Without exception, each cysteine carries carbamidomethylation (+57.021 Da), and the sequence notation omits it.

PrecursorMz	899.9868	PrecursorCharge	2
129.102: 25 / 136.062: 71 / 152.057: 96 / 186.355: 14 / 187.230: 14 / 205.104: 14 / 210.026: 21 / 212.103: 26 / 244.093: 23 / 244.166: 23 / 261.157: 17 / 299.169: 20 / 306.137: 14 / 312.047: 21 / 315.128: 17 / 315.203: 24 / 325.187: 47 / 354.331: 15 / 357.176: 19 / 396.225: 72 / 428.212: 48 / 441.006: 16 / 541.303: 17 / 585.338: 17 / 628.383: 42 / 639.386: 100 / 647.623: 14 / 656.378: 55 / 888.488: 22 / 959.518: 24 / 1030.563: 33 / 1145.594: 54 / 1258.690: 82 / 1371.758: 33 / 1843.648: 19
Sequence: LANEILDAANNTGGAVKK
Certainty: 90%
Mass error: +0.3 ppm; Intensity explained: 34%; Bonds covered: 7 of 17; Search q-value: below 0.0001; Protein's organism: Staphylococcus aureus; Precursor neutral mass: 1797.959 Da; Residues the ladder does not order: L1-N3, N10-K18
Assigned peaks:
| m/z | ion |
|---|---|
| 129.10 | y1-H2O |
| 299.17 | b3 |
| 315.13 | ANE internal |
| 357.18 | NEI internal |
| 428.21 | b4 |
| 541.30 | b5 |
| 888.49 | y9 |
| 959.52 | y10 |
| 1030.56 | y11 |
| 1145.59 | y12 |
| 1258.69 | y13 |
| 1371.76 | y14 |

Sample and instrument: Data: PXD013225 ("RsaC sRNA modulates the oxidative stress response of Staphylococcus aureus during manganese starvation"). The sample derives from Staphylococcus aureus. Sample conditions: material: cytoplasmic proteins; method: label-free nanoLC-MS/MS. Digestion was done with trypsin.